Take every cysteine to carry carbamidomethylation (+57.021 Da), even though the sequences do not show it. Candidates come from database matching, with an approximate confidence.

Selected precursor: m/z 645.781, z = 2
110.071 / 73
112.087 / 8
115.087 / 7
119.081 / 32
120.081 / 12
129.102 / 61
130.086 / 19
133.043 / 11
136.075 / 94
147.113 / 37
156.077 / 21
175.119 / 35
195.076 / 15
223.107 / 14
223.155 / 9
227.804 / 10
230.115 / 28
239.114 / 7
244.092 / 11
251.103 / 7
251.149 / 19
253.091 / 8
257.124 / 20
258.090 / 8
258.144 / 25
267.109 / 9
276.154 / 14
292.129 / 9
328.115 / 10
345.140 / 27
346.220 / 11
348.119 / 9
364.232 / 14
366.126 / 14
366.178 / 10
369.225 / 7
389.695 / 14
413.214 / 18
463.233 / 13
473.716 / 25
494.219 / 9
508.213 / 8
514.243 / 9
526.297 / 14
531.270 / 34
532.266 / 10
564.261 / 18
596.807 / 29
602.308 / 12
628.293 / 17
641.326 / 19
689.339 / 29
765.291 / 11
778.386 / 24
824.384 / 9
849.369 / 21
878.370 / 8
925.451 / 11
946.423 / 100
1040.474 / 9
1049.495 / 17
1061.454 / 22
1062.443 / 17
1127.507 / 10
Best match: TQDPCSAPQMR
Confidence: 99%
Lower-ranked matches: none in contention
Modified residues: only the fixed ones; Calculated monoisotopic mass: 1289.5493 Da; Cleavages seen: 7 of 10; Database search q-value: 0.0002; From protein: Utrophin (Utrn, E9Q6R7); Order taken from the database: T1-Q2, P8-M10
Fragment annotation: y8 = 946.423; y1 = 175.119; y4 = 531.270; y6 = 689.339; b2 = 230.115; b3 = 345.140; y8++ = 473.716; y9 = 1061.454; y7 = 849.369; y5 = 602.308; imm. C(cam) = 133.043; b3-NH3 = 328.115; y4-NH3 = 514.243; imm. R-NH3 = 112.087

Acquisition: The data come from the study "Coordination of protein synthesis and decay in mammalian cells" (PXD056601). This one is from Mus musculus. Proteins were subjected to digestion with trypsin. Instrument = Orbitrap Exploris 480; fragmentation = HCD.